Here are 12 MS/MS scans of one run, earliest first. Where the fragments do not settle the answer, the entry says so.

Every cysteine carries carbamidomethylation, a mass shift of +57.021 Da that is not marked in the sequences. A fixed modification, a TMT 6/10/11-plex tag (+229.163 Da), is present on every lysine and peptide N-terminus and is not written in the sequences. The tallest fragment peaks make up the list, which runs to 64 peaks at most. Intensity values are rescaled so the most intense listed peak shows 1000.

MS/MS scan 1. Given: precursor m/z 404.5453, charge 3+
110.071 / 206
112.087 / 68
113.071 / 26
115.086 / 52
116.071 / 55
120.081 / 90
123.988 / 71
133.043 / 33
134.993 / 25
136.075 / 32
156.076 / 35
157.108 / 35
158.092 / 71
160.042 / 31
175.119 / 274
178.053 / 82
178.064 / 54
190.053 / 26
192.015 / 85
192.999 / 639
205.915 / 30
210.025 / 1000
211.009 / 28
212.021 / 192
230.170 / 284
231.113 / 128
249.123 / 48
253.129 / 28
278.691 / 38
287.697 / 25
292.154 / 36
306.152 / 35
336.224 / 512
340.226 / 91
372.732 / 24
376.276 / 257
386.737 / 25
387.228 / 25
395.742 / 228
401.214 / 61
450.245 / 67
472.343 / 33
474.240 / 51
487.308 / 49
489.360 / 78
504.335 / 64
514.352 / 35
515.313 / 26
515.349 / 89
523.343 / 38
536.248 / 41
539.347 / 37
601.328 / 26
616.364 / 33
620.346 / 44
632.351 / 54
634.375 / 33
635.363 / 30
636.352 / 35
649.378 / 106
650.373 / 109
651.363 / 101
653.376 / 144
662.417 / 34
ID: EDHTVPER - fairly high, 90%
Modified residues: only the fixed ones; Theoretical neutral mass: 1210.6145 Da; Share of listed intensity explained: 17%; Protein match: Inter-alpha-trypsin inhibitor heavy chain H3 (Itih3, Q61704); Position in protein: 378-385
What each peak is: 230.170 -> cleaved tag; 175.119 -> y1; 110.071 -> Imm-H; 158.092 -> y1-NH3; 112.087 -> Imm-R-NH3; 401.214 -> y3; 474.240 -> b2; 157.108 -> y1-H2O; 306.152 -> b3^2; 601.328 -> y5

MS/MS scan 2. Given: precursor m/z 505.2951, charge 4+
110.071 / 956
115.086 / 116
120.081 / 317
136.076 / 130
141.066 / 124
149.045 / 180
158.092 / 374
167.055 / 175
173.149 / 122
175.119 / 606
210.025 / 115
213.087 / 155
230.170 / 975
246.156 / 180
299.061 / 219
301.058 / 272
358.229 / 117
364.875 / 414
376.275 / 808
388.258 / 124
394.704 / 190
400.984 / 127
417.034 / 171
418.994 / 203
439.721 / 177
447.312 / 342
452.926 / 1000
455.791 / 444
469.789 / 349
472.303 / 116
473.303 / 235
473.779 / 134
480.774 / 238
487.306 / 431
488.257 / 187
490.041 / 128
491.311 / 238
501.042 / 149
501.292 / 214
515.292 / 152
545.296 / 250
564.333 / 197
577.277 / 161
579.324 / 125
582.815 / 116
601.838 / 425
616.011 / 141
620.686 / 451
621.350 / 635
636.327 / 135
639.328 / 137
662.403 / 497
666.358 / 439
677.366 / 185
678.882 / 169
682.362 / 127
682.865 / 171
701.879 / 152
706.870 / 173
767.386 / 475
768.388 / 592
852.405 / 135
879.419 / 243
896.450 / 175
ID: RQGESKPDSQAK - fairly high, 90%
Modified residues: only the fixed ones; Theoretical neutral mass: 2017.1525 Da; Share of listed intensity explained: 24%
What each peak is: 452.926 -> b8^3; 230.170 -> cleaved tag; 376.275 -> y1; 662.403 -> y4; 447.312 -> y2; 501.292 -> precursor-NH3^4 13C; 564.333 -> b6-NH3^2; 678.882 -> b8^2; 501.042 -> precursor-NH3^4

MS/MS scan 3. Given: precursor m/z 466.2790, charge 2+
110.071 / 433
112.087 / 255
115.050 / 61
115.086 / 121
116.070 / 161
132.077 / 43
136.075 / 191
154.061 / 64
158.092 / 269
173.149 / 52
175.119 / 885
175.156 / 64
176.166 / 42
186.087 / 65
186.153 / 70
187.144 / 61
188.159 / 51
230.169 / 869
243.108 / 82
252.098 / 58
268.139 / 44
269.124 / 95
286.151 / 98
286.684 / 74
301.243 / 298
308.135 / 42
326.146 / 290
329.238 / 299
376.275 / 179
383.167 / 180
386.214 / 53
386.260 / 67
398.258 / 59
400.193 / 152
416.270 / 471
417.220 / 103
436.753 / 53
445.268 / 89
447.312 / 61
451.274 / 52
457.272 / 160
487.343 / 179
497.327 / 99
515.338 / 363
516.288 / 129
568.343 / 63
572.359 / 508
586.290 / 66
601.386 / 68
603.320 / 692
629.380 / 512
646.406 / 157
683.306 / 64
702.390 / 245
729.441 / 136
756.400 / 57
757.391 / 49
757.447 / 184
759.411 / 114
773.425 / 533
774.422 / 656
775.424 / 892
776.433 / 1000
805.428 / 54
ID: VSVGGQR - high, 99%
Modified residues: only the fixed ones; Theoretical neutral mass: 930.5450 Da; Share of listed intensity explained: 49%
What each peak is: 175.119 -> y1; 230.169 -> cleaved tag; 603.320 -> y6; 629.380 -> b5; 572.359 -> b4; 416.270 -> b2; 515.338 -> b3; 329.238 -> b1; 301.243 -> a1; 158.092 -> y1-NH3; 112.087 -> Imm-R-NH3; 487.343 -> a3; 457.272 -> precursor-H2O^2; 400.193 -> y4-NH3; 516.288 -> y5; 417.220 -> y4; 497.327 -> b3-H2O; 286.151 -> y2-NH3; 243.108 -> int. GGQ; 601.386 -> a5; 586.290 -> y6-NH3; 186.087 -> int. GQ; 115.050 -> int. GG; 398.258 -> b2-H2O

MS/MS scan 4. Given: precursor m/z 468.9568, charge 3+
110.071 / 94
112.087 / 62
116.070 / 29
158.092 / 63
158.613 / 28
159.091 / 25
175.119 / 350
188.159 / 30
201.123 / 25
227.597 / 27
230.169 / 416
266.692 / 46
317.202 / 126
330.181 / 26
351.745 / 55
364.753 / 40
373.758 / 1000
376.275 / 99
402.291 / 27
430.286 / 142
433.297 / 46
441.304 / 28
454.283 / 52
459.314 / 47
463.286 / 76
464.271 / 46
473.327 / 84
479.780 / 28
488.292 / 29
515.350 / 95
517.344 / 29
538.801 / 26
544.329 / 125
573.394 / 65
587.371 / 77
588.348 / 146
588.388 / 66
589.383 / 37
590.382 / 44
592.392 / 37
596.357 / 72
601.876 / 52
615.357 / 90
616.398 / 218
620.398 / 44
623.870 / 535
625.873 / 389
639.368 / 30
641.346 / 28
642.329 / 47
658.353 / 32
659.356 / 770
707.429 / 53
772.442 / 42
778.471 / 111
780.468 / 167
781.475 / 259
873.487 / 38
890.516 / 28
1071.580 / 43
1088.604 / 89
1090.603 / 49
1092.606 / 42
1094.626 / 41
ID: SLNDITKR - high, 99%
Modified residues: only the fixed ones; Theoretical neutral mass: 1403.8502 Da; Share of listed intensity explained: 54%; Protein match: ATP synthase peripheral stalk subunit OSCP, mitochondrial (Atp5po, Q9DB20); Position in protein: 91-98
What each peak is: 373.758 -> y4^2; 659.356 -> b4; 230.169 -> cleaved tag; 175.119 -> y1; 616.398 -> y3-NH3; 430.286 -> b2; 317.202 -> b1; 544.329 -> b3; 515.350 -> y2-NH3; 463.286 -> precursor-NH3^3; 158.092 -> y1-NH3; 112.087 -> Imm-R-NH3; 642.329 -> b4-NH3; 459.314 -> int. TK; 266.692 -> y2^2; 772.442 -> b5; 364.753 -> y4-H2O^2; 873.487 -> b6; 488.292 -> y6^2; 641.346 -> b4-H2O; 479.780 -> y6-NH3^2; 441.304 -> int. TK-H2O; 402.291 -> a2

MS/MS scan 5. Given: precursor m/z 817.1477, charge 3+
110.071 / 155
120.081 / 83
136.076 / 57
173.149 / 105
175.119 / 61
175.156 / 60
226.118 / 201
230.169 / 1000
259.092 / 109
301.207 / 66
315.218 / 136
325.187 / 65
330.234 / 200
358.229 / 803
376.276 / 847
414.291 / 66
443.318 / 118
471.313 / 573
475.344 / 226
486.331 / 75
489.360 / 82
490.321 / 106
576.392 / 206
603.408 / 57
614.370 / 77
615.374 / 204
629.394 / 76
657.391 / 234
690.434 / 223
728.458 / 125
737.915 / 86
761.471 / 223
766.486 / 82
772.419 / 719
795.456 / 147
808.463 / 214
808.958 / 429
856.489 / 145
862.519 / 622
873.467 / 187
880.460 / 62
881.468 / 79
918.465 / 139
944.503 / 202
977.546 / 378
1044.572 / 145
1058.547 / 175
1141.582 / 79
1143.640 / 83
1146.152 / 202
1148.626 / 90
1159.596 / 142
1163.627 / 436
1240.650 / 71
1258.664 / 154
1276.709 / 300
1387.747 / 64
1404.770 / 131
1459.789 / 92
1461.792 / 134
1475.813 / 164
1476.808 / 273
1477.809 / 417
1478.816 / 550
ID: TLTEEDKAQATSLINK - fairly high, 90%
Modified residues: only the fixed ones; Theoretical neutral mass: 2448.4044 Da; Share of listed intensity explained: 17%; Protein match: ABPA27 (Scgb1b27, Q91WB5); Position in protein: 70-85
What each peak is: 230.169 -> cleaved tag; 376.276 -> y1; 918.465 -> b6; 490.321 -> y2; 737.915 -> b9^2; 766.486 -> y10^2; 603.408 -> y3

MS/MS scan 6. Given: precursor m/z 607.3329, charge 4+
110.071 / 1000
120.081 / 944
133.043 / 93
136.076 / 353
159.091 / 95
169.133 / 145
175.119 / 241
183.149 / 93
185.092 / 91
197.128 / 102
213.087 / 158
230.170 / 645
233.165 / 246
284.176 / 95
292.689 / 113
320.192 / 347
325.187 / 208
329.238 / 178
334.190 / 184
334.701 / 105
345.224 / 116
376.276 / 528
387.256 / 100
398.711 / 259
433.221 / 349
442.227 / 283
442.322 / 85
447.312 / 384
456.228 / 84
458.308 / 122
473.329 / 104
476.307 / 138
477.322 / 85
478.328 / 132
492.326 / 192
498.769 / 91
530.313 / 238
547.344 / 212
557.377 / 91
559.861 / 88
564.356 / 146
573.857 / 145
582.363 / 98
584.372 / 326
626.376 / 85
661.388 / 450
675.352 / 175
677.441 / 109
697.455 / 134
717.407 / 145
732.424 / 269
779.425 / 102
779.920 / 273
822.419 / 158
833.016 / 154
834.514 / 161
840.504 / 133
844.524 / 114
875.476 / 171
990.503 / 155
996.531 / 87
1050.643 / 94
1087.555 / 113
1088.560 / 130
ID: VNSHESIPVQMMFLHAK - high, 99%
Modified residues: only the fixed ones; Theoretical neutral mass: 2425.3016 Da; Share of listed intensity explained: 51%; Protein match: Plasminogen activator inhibitor 2, macrophage (Serpinb2, P12388); Position in protein: 224-240
What each peak is: 110.071 -> Imm-H; 120.081 -> Imm-F; 230.170 -> cleaved tag; 376.276 -> y1; 447.312 -> y2; 433.221 -> b6-H2O^2; 584.372 -> y3; 442.227 -> b6^2; 398.711 -> b5^2; 530.313 -> b3; 325.187 -> b4-H2O^2; 334.190 -> b4^2; 329.238 -> b1; 990.503 -> b15^2; 169.133 -> int. PV-CO; 697.455 -> y4; 844.524 -> y5; 292.689 -> y3^2; 197.128 -> int. PV; 284.176 -> y3-NH3^2; 498.769 -> b7^2; 996.531 -> b7; 456.228 -> int. PVQM

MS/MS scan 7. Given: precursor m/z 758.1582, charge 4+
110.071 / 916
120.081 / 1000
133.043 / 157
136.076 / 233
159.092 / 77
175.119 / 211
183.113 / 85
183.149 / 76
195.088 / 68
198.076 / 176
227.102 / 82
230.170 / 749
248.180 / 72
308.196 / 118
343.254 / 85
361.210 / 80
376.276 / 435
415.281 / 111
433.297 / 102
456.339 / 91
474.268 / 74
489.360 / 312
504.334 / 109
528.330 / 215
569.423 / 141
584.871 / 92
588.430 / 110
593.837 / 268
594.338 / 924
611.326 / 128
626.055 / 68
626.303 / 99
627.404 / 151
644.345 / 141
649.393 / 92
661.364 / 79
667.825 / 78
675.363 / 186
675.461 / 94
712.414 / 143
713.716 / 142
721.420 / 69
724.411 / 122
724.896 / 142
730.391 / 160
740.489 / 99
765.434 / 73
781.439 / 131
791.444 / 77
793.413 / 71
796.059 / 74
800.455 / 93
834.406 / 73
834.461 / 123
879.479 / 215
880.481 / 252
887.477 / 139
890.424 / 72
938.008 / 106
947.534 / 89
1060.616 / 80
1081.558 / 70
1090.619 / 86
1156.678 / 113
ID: EIVNVGHSFHVIFDDSSNQSVLK - fairly high, 90%
Modified residues: only the fixed ones; Theoretical neutral mass: 3028.6024 Da; Share of listed intensity explained: 37%; Protein match: Carbonic anhydrase 1 (Ca1, P13634); Position in protein: 59-81
What each peak is: 120.081 -> Imm-F; 110.071 -> Imm-H; 230.170 -> cleaved tag; 376.276 -> y1; 489.360 -> y2; 675.363 -> b10^2; 724.896 -> b11^2; 781.439 -> b12^2; 588.430 -> y3; 675.461 -> y4

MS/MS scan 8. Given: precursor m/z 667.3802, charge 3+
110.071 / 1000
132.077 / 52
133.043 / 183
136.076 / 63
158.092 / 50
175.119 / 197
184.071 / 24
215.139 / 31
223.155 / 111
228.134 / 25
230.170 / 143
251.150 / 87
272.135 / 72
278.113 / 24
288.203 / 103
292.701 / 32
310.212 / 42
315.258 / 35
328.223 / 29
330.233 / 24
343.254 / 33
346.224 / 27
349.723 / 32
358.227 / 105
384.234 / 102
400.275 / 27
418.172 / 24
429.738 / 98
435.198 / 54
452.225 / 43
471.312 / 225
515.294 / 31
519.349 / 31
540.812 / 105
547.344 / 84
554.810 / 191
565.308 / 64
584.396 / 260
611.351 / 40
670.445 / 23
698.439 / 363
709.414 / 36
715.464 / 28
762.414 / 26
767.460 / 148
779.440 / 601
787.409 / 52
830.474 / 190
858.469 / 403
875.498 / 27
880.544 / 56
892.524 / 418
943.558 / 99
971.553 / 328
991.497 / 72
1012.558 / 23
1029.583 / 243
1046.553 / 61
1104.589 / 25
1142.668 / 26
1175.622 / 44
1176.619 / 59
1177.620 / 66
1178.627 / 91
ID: QLLNCLHIITLYNR - high, 99%
Modified residues: only the fixed ones; Theoretical neutral mass: 1999.1240 Da; Share of listed intensity explained: 80%
What each peak is: 110.071 -> Imm-H; 779.440 -> y6; 892.524 -> y7; 858.469 -> b5; 698.439 -> b4; 971.553 -> b6; 584.396 -> b3; 1029.583 -> y8; 471.312 -> b2; 175.119 -> y1; 554.810 -> b7^2; 830.474 -> a5; 133.043 -> Imm-C(cam); 230.170 -> cleaved tag; 223.155 -> int. LH-CO; 358.227 -> b1; 943.558 -> a6; 251.150 -> int. LH; 272.135 -> y2-NH3; 565.308 -> y4; 136.076 -> Imm-Y; 435.198 -> y3-NH3; 158.092 -> y1-NH3; 452.225 -> y3; 310.212 -> int. IIT-H2O; 611.351 -> b8^2; 709.414 -> b10-H2O^2; 215.139 -> int. IT; 515.294 -> y8^2; 328.223 -> int. IIT; 875.498 -> y7-NH3; 1142.668 -> y9; 762.414 -> y6-NH3; 228.134 -> int. LN; 330.233 -> a1; 278.113 -> int. YN; 1012.558 -> y8-NH3; 670.445 -> a4

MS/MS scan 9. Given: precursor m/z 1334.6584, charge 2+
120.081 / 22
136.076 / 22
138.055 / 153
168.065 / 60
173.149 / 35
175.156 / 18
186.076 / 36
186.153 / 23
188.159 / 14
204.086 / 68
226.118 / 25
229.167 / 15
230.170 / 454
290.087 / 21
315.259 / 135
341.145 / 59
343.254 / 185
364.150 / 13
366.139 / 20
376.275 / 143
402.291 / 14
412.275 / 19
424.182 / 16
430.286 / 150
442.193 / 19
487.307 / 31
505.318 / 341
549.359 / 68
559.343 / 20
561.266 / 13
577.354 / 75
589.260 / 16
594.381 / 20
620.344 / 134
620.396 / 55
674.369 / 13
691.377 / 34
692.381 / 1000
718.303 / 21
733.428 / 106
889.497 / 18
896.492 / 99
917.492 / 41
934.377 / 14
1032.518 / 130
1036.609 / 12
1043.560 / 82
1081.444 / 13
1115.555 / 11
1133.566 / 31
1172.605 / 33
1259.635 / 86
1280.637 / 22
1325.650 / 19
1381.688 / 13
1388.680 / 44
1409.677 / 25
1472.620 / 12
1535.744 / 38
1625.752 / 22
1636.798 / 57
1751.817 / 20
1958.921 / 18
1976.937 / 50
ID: ISFDPQDTFESEFYLDEK - high, 99%
Modified residues: only the fixed ones; Theoretical neutral mass: 2667.2998 Da; Share of listed intensity explained: 86%
What each peak is: 692.381 -> b4; 230.170 -> cleaved tag; 505.318 -> y2; 343.254 -> b1; 430.286 -> b2; 376.275 -> y1; 315.259 -> a1; 620.344 -> y3; 1032.518 -> b7; 733.428 -> y4; 896.492 -> y5; 1259.635 -> y8; 1043.560 -> y6; 577.354 -> b3; 549.359 -> a3; 341.145 -> int. DPQ; 1636.798 -> y11; 1976.937 -> y14; 1388.680 -> y9; 917.492 -> b6; 1535.744 -> y10; 1172.605 -> y7; 487.307 -> y2-H2O; 1133.566 -> b8; 1409.677 -> b10; 226.118 -> int. PQ; 1625.752 -> b12; 120.081 -> Imm-F; 1280.637 -> b9; 136.076 -> Imm-Y; 718.303 -> int. PQDTFE; 559.343 -> b3-H2O; 1751.817 -> y12; 1325.650 -> precursor-H2O^2; 412.275 -> b2-H2O; 442.193 -> int. PQDT; 889.497 -> a6; 1958.921 -> y14-H2O; 589.260 -> int. PQDTF; 402.291 -> a2; 674.369 -> b4-H2O; 1381.688 -> a10; 364.150 -> int. DTF; 1115.555 -> b8-H2O

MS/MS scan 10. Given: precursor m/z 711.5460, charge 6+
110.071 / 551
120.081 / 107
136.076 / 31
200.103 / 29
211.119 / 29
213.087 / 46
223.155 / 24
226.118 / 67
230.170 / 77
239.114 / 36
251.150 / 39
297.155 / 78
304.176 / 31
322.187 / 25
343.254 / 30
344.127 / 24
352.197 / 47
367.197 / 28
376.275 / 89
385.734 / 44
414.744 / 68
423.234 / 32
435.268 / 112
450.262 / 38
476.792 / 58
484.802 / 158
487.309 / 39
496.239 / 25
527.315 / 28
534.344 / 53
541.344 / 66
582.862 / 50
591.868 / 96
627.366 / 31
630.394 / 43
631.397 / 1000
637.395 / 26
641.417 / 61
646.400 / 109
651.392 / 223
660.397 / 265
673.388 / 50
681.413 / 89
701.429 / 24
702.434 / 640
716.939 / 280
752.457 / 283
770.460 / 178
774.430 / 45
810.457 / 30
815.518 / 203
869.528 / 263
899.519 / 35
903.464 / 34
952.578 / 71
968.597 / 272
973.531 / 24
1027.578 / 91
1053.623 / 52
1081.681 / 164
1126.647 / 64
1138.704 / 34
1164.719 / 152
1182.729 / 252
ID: ISGWTQALPDMVVSHLFGKEEIHNNVEVVHTYR - low, 60%
What each peak is: 110.071 -> Imm-H; 120.081 -> Imm-F; 230.170 -> cleaved tag; 673.388 -> b4; 774.430 -> b5; 487.309 -> b3; 903.464 -> y7; 136.076 -> Imm-Y; 343.254 -> b1; 973.531 -> b7

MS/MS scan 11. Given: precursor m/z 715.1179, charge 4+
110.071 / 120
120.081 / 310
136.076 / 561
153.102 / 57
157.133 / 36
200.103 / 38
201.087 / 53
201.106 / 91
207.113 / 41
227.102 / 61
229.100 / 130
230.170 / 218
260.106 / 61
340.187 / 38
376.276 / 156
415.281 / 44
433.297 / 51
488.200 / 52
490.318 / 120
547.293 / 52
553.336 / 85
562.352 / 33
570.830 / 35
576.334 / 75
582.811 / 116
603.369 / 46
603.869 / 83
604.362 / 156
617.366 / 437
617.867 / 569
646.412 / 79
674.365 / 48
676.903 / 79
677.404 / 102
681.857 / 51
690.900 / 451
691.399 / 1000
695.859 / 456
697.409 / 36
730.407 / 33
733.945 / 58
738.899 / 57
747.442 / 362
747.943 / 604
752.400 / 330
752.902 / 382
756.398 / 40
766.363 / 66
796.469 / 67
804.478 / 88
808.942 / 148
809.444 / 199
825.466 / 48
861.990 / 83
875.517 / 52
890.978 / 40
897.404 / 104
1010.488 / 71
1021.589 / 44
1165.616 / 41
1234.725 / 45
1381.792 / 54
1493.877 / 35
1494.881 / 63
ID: AFGAPGEAFSEPEEILFANSMGK - low, 60%
What each peak is: 120.081 -> Imm-F; 230.170 -> cleaved tag; 376.276 -> y1; 576.334 -> b4; 433.297 -> y2; 730.407 -> b6
Likely interfering peptide: KIEFEQFLPMMQAISNNK, 4+, precursor 714.65. Ions: 490.318 -> y2; 604.362 -> y3; 691.399 -> y4; 804.478 -> y5; 875.517 -> y6; 1493.877 -> b8

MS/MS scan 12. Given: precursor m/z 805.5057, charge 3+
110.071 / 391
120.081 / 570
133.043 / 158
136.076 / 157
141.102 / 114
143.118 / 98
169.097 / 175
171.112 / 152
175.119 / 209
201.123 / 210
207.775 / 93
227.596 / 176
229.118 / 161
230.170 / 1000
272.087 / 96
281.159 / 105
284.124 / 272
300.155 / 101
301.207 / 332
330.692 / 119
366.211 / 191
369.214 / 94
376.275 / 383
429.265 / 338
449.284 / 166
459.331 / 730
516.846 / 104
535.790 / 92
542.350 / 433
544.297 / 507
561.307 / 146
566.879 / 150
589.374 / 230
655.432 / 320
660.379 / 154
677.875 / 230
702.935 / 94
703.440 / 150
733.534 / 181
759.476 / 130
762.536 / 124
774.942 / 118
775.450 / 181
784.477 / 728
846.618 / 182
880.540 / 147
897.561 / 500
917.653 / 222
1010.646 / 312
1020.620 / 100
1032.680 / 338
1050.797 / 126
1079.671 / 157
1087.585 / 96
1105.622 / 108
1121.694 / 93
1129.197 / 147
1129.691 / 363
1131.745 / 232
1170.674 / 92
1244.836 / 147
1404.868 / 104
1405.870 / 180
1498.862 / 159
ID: AQIIELLCIVDALKK - high, 99%
Modified residues: only the fixed ones; Theoretical neutral mass: 2413.4951 Da; Share of listed intensity explained: 52%; Protein match: CD2-associated protein (Cd2ap, Q9JLQ0); Position in protein: 586-600
What each peak is: 230.170 -> cleaved tag; 459.331 -> y4^2; 784.477 -> b5; 897.561 -> b6; 542.350 -> b3; 376.275 -> y1; 429.265 -> b2; 1032.680 -> y5; 301.207 -> b1; 655.432 -> b4; 1010.646 -> b7; 1131.745 -> y6; 917.653 -> y4; 846.618 -> y3; 733.534 -> y2; 133.043 -> Imm-C(cam); 703.440 -> y8^2 13C; 880.540 -> y11^2; 1244.836 -> y7; 759.476 -> y9^2; 516.846 -> y5^2; 1404.868 -> y8; 300.155 -> int. DAL; 702.935 -> y8^2; 1170.674 -> b8

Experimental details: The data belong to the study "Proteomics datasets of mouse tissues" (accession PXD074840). This sample is of Mus musculus origin. The proteins underwent trypsin digestion. Instrument: Orbitrap Exploris 240, HCD.